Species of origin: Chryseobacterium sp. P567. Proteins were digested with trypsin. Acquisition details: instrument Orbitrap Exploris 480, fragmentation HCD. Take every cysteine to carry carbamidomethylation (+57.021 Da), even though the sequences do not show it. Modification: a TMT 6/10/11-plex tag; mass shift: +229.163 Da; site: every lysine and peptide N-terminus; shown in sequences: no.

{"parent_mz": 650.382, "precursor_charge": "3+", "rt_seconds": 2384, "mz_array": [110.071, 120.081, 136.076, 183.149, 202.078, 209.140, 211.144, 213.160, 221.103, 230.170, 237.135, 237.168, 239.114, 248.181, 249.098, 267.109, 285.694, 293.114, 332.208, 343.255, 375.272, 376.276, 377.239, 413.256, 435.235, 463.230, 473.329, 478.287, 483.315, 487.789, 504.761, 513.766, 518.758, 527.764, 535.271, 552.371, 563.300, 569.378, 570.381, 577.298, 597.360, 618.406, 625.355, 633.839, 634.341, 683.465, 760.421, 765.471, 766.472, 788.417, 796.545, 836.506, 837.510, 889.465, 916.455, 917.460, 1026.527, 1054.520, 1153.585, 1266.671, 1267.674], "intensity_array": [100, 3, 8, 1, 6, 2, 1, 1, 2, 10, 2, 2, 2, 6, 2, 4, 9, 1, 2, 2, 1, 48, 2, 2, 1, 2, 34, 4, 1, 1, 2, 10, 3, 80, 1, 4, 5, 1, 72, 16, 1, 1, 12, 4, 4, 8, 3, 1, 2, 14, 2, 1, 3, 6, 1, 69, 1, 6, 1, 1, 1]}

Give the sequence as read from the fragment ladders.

For precursor m/z 650.382 and charge 3+: neutral mass 1948.124 Da.

y ladder from the C-terminus, baseline water + proton = 19.018:
y1 376.276: +357.258 = K(+229.16)
y2 473.329: +97.053 = P
y3 570.381: +97.052 = P
y4 683.465: +113.084 = L/I
y5 796.545: +113.080 = L/I
Subtract the last y ion from the whole peptide (MH+): 1152.59 = a stretch that the mass alone does not identify

b series, N-terminal end first, starting from the mass of a proton (1.007):
b 788.417: +787.410 = a stretch that the mass alone does not identify
b 917.460: +129.043 = E
b 1054.520: +137.060 = H
b 1153.585: +99.065 = V
b 1266.671: +113.086 = L/I

What the steps support is (787.410 Da)EHVLLPPK; they leave the rest open. I and L are not distinguished.

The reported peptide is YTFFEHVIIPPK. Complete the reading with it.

787.410: (tmt)-YTFF, 787.411 by calculation
Total: 1948.123 Da calculated, 1948.124 Da from the precursor.

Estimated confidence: near certain, 99%
Annotated peaks: 110.07 = imm(H) | 120.08 = imm(F) | 136.08 = imm(Y) | 183.15 = IP-CO internal | 209.14 = HV-CO internal | 211.14 = IP internal | 213.16 = VI internal | 230.17 = whole tag | 237.14 = HV internal | 237.17 = y2 2+ | 239.11 = EH-CO internal | 249.10 = EH-H2O internal | 267.11 = EH internal | 285.69 = y3 2+ | 376.28 = y1 | 473.33 = y2 | 518.76 = b6-H2O 2+ | 527.76 = b6 2+ | 552.37 = y3-H2O | 570.38 = y3 | 577.30 = b7 2+ | 633.84 = b8 2+ | 634.34 = b8 2+ isotope | 683.47 = y4 | 760.42 = a4 | 788.42 = b4 | 796.55 = y5 | 889.47 = a5 | 917.46 = b5 | 1026.53 = a6 | 1054.52 = b6 | 1153.59 = b7 | 1266.67 = b8 | 1267.67 = b8 isotope